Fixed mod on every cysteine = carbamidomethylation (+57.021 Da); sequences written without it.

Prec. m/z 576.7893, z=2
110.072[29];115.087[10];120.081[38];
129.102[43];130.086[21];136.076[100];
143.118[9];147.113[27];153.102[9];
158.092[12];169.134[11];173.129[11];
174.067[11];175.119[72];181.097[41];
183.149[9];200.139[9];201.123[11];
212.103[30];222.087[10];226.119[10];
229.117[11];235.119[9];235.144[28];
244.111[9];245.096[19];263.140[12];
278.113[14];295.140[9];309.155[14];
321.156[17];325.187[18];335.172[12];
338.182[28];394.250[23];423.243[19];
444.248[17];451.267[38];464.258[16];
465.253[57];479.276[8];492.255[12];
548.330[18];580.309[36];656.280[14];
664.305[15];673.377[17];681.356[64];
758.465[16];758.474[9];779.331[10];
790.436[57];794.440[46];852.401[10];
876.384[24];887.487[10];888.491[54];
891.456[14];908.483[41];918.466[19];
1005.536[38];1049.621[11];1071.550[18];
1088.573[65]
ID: M(+15.99)PNLTEIYR - high, 99%
Monoisotopic mass: 1151.5645 Da | Matched intensity: 39% | Bonds covered: 8 of 8 | Precursor neutral mass: 1151.564 Da | Residues the ladder does not order: none
Assigned peaks: 136.08 Y immonium, 158.09 y1-NH3, 175.12 y1, 181.10 b2-CH4SO, 245.10 b2, 295.14 b3-CH4SO, 321.16 y2-NH3, 325.19 int PNL, 338.18 y2, 451.27 y3, 580.31 y4, 681.36 y5, 794.44 y6, 891.46 y7-NH3, 908.48 y7, 1005.54 y8

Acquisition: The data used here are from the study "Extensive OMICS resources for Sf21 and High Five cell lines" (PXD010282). The study's record names Spodoptera frugiperda and Trichoplusia ni. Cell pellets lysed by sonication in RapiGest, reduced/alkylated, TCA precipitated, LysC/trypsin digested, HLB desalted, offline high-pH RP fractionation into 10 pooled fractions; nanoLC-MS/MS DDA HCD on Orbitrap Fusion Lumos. Sample details: strain: Sf21; material: cells; extract: tryptic peptides, high pH reversed-phase prefractionated; method: MaxQuant Andromeda peak list, HCD FTMS. Proteins were digested with trypsin. Fragment m/z values are singly charged equivalents where a charge could be assigned, and as recorded otherwise.